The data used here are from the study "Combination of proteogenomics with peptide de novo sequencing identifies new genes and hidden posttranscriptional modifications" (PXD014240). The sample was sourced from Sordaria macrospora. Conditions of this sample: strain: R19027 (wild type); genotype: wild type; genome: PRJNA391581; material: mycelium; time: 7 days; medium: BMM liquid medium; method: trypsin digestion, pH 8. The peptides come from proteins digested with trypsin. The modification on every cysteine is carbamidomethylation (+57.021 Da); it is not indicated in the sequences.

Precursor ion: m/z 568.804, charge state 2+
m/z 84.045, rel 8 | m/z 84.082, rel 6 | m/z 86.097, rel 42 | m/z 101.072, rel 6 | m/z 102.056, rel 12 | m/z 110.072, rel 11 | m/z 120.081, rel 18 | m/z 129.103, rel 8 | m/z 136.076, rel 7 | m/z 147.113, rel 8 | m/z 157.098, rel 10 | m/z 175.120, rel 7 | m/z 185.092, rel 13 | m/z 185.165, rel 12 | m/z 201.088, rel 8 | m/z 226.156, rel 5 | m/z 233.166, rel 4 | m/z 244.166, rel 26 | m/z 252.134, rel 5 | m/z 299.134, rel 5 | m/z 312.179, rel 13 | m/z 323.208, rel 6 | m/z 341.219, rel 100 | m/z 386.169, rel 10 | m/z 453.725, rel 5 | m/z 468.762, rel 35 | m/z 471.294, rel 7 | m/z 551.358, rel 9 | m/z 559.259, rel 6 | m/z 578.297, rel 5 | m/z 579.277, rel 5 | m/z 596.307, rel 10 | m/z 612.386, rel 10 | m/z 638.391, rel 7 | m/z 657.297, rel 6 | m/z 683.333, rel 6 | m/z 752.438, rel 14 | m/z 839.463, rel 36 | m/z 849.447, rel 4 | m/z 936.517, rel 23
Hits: {"VIQYLEM(ox)PK": 0.90}
PTMs: oxidation on M7; Molecular formula: C52H85N11O15S; Monoisotopic mass: 1135.5947 Da; Explained intensity: 46%; Bond coverage: 3 of 8; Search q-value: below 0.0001; Protein match: Uncharacterized protein (SMACR_00110, A0A8S8ZVM6); Position in protein: 95-103; Protein's organism: Sordaria macrospora; Residues the ladder does not order: V1-Q3, Y4-M7
Ion assignments:
84.045: imm E-18
84.082: imm K-17
86.097: imm L/I
101.072: imm Q
102.056: imm E
129.103: y(1)-18
136.076: imm Y
147.113: y(1)
185.165: a(2)
226.156: y(2)-18
244.166: y(2)
323.208: b(3)-18
341.219: b(3)
453.725: y(7)-18^2